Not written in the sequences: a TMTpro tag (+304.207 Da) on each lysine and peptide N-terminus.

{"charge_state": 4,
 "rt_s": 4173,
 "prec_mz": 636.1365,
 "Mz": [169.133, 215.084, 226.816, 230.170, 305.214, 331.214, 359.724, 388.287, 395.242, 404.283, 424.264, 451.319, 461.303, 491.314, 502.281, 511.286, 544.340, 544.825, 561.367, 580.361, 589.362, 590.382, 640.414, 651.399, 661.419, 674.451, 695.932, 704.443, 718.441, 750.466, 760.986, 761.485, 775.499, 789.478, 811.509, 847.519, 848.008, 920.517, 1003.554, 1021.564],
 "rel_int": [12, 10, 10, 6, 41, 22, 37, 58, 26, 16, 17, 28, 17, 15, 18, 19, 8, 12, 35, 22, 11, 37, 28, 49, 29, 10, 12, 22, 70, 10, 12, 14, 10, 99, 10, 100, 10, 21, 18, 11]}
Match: VSVAGAMTLQKPVAEK - almost certain
Calculated monoisotopic mass: 2540.5182 Da
Matched intensity: 74%
Backbone bonds with an ion: 15 of 15
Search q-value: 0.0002
Stretches of unproven order: none
Peak annotations: 451.319 [y1] | 580.361 [y2] | 651.399 [y3] | 750.466 [y4] | 847.519 [y5] | 424.264 [y5(2+)] | 640.414 [y6(2+)] | 704.443 [y7(2+)] | 760.986 [y8(2+)] | 811.509 [y9(2+)] | 404.283 [b1] | 491.314 [b2] | 590.382 [b3] | 661.419 [b4] | 718.441 [b5] | 789.478 [b6] | 920.517 [b7] | 1021.564 [b8] | 848.008 [b11(2+)] | 695.932 [y7-NH3(2+)] | 1003.554 [b8-H2O] | 761.485 [a6] | 561.367 [QK internal] | 674.451 [LQK internal] | 775.499 [TLQK internal] | 305.214 [cleaved tag]

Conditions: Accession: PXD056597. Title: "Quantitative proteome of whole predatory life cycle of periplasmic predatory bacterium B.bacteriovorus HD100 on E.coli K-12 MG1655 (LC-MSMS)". The biological source of the sample is Bdellovibrio bacteriovorus HD100. Recorded for this sample: strain: HD100 and K-12 MG1655; material: cell pellet; genotype: wild type; medium: Ca/HEPES buffer. The digest was prepared with trypsin. What were the spectra measured on? Orbitrap Fusion Lumos.